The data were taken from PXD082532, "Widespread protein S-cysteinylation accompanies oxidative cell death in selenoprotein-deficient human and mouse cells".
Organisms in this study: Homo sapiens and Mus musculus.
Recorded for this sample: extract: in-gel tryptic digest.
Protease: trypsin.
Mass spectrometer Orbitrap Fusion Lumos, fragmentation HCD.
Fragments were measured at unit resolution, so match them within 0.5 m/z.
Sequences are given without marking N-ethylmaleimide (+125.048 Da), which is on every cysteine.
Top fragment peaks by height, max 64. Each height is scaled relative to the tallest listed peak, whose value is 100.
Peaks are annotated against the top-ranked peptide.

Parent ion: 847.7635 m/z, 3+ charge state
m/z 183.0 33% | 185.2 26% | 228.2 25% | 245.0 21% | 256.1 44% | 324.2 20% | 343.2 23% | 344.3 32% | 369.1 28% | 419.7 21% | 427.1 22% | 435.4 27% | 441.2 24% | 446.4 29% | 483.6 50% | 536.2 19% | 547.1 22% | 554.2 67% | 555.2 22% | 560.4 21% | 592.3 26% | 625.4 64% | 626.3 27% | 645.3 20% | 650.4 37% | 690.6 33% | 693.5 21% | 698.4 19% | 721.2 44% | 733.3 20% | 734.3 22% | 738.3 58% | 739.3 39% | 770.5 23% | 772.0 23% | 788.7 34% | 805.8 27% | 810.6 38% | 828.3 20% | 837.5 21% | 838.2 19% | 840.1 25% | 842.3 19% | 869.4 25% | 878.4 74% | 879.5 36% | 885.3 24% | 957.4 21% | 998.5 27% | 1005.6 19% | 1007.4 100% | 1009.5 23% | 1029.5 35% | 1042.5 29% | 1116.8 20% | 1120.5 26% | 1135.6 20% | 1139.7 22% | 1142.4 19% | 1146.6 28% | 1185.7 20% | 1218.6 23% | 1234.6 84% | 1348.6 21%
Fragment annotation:
536.2 y4
650.4 y5 +N
878.4 y7 +EV
1007.4 y8 +E
1120.5 y9 +L
1234.6 y10 +N
788.7 y13^2 +DII
256.1 b2 +[Acetyl]-VN
369.1 b3 +I
554.2 b5 +NA
625.4 b6 +A
738.3 b7 +L
837.5 b8 +V
645.3 b12-18^2
228.2 a2
555.2 b5 iso1
626.3 b6 iso1
879.5 y7 iso1
Best hit: [Acetyl]-VNINAALVEDIINLEEVNEEMK (prob. 90%)
Monoisotopic mass: 2540.2680 Da | Mass error: +0.3 ppm | Bonds covered: 13 of 21 | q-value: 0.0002 | From protein: Ribosome-recycling factor, mitochondrial (MRRF, Q96E11) | Observed mass: 2540.269 Da | Order not shown by the fragments: V1-N2, N4-A5, D10-I12, E16-V17, E19-K22